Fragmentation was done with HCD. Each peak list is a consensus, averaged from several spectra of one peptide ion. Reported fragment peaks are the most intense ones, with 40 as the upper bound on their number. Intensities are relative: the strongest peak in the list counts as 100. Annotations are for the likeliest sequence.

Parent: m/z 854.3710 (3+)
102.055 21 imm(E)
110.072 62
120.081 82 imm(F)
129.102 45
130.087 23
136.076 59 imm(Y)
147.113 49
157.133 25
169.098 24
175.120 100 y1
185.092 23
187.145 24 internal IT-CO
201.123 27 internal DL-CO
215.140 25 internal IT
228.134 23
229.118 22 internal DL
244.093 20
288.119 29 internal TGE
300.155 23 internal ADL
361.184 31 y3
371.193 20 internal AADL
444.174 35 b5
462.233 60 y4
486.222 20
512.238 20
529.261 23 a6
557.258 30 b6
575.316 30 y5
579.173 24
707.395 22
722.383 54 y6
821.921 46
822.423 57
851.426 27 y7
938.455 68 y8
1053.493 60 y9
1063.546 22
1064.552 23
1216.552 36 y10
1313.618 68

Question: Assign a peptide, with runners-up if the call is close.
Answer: ADAADLITSDC[+57.0215]DPYDSEFITGER
Assignment confidence: 99%